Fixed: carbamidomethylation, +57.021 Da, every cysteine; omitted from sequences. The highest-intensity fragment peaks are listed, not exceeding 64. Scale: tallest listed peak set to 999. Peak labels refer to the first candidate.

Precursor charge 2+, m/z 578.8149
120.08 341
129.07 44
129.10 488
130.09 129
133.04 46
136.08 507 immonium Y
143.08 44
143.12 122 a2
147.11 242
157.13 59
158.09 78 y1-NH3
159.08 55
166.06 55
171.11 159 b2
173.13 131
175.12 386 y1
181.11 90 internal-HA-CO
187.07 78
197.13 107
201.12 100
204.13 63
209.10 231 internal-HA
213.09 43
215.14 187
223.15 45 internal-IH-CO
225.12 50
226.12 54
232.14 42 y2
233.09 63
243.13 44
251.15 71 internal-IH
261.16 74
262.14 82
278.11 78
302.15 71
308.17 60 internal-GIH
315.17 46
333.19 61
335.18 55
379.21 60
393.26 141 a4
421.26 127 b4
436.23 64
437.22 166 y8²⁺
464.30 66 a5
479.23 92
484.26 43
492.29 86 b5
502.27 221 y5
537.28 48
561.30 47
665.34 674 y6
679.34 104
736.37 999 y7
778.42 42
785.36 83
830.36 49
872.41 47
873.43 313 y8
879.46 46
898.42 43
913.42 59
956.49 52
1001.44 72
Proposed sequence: LGIHAYGNVGR
Assignment confidence: very strong
Error: +0.3 ppm
Matched intensity: 54%
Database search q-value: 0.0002
Order not shown by the fragments: L1-G2, G7-V9

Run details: Digestion: trypsin. Fragmentation by HCD; spectra measured on Q Exactive HF.